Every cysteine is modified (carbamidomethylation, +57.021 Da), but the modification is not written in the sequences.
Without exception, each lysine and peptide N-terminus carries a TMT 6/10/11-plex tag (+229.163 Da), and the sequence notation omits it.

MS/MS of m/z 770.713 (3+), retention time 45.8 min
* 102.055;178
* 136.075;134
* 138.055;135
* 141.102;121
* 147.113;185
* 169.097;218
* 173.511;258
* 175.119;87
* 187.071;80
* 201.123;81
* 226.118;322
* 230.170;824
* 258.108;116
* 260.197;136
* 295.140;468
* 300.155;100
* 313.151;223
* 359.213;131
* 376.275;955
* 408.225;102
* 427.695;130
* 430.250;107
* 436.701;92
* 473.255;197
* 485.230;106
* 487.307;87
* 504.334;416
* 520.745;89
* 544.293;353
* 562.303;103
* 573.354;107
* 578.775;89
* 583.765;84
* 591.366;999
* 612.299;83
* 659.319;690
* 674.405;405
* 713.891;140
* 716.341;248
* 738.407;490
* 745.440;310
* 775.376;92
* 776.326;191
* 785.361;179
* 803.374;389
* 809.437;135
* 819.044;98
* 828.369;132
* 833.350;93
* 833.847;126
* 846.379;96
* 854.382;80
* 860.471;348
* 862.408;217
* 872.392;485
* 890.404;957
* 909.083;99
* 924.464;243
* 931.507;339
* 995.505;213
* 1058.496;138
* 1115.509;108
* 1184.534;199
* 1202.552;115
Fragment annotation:
- E immonium, 102.055
- int. PA-CO, 141.102
- int. PA, 169.097
- int. AD, 187.071
- int. SL, 201.123
- int. PAG, 226.118
- intact tag, 230.170
- int. ADA, 258.108
- int. LAD, 300.155
- int. SPAG, 313.151
- b1+, 359.213
- y1+, 376.275
- b2+, 430.250
- y2-NH3+, 487.307
- y2+, 504.334
- b3+, 544.293
- y3-H2O+, 573.354
- y3+, 591.366
- b4+, 659.319
- y4-CH4SO+, 674.405
- b5+, 716.341
- y4+, 738.407
- y5-CH4SO+, 745.440
- a6+, 775.376
- b6-H2O+, 785.361
- b6+, 803.374
- y5+, 809.437
- y6-CH4SO+, 860.471
- a7+, 862.408
- b7-H2O+, 872.392
- b7+, 890.404
- y6+, 924.464
- y7-CH4SO+, 931.507
- y7+, 995.505
- b9+, 1058.496
- b10+, 1115.509
- b11-H2O+, 1184.534
- b11+, 1202.552
Peptide: EANN[Deamidated]GSSPAGSLADAM[Oxidation]SQK
Confidence: 99%
Modifications: deamidation on N4 and oxidation on M16
Elemental formula: C88[13C]8H158N24[15N]2O37S
Theoretical neutral mass: 2309.1211 Da
Intensity explained: 77%
Bonds covered: 17 of 18
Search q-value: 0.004
From protein: Signal transducer and activator of transcription 5B (STAT5B, P51692)
Location: 122-140
Order taken from the database: P8-A9

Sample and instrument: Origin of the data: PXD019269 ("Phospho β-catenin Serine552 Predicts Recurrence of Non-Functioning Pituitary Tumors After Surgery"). Sample source (organism): Homo sapiens. Phosphoproteomic comparison of non-functioning pituitary neuroendocrine tumours grouped as non-invasive/non-recurrent, invasive and recurrent, aiming to find phosphorylation markers of recurrence after surgery. Tumour lysates were pooled per subgroup, TMT 4-plex labelled, combined, fractionated into 12 fractions and each fraction run in duplicate. Sample conditions: material: pituitary tumour tissue; clinical group: non-functioning pituitary tumour; extract: TiO2 phosphopeptide enrichment; tmt channels: non-invasive/non-recurrent (126), invasive (127, 129), recurrent (130); fraction: bRPLC fraction 2. Enzyme used for proteolysis: trypsin. Mass spectrometer: LTQ Orbitrap. Fragmentation method: HCD.